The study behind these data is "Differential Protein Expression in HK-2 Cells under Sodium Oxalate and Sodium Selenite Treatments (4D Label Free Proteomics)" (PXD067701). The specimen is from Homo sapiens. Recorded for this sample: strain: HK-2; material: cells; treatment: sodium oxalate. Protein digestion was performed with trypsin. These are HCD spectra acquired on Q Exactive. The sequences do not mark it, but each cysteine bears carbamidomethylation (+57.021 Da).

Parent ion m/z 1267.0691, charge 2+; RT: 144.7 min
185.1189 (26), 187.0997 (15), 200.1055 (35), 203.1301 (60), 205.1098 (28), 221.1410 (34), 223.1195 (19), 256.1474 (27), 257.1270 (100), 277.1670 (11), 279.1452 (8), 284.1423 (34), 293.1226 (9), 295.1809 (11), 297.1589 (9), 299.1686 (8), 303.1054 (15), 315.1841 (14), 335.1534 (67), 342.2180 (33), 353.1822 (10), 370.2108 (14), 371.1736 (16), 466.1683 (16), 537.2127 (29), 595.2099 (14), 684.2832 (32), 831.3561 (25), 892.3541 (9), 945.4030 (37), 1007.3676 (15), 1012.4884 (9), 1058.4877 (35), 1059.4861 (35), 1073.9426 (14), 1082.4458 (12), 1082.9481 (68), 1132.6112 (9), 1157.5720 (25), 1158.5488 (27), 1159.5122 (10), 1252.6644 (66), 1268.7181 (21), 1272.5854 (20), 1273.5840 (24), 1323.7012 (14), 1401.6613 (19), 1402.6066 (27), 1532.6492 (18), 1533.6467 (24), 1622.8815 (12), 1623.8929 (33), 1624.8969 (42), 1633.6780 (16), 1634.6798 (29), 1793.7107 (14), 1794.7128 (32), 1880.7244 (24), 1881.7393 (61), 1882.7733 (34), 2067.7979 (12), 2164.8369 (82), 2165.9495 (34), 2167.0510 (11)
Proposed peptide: AQGLPWSCTMEDVLNFFSDCR (near certain)
Modifications: only the fixed ones
Elemental formula: C109H161N29O35S3
Precursor mass error: +14.4 ppm
Explained intensity: 41%
Cleavages seen: 15 of 20
Protein's organism: Homo sapiens
Measured neutral mass: 2532.124 Da
Ion assignments: 200.1055 = b(2), 257.1270 = b(3), 335.1534 = y(2), 342.2180 = a(4), 353.1822 = b(4)-NH3, 370.2108 = b(4), 371.1736 = int PWS, 537.2127 = y(4), 684.2832 = y(5), 831.3561 = y(6), 945.4030 = y(7), 1058.4877 = y(8), 1059.4861 = y(8) isotope, 1073.9426 = y(17)-NH3++, 1082.4458 = y(17)++, 1157.5720 = y(9), 1272.5854 = y(10), 1273.5840 = y(10) isotope, 1532.6492 = y(12), 1533.6467 = y(12) isotope, 1633.6780 = y(13), 1634.6798 = y(13) isotope, 1793.7107 = y(14), 1880.7244 = y(15)